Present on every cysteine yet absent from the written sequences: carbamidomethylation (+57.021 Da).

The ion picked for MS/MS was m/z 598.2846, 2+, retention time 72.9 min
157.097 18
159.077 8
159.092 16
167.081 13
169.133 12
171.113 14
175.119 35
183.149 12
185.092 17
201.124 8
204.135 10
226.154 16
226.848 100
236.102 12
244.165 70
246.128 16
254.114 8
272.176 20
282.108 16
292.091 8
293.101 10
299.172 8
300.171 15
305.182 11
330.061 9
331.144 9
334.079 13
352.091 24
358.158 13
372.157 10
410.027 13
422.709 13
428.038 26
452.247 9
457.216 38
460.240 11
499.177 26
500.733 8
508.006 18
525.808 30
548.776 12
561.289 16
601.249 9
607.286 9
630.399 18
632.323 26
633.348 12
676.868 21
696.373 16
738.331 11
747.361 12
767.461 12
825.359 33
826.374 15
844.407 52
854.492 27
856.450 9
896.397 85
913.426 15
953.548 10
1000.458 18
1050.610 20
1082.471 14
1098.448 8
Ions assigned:
175.119 y1
607.286 y5
738.331 y6
825.359 y7
896.397 y8
1082.471 y9
300.171 b2
272.176 a2
159.092 imm W
Best hit: IWASMTAMER
Certainty: 95%
Precursor error: +1.8 ppm
Bonds covered: 6 of 9
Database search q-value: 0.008
Order not fixed by the main ion series: T6-E9

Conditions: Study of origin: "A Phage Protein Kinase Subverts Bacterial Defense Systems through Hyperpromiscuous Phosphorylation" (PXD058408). The sample analysed here came from Escherichia coli. Enzymatic digestion was performed using trypsin. Acquired with HCD fragmentation.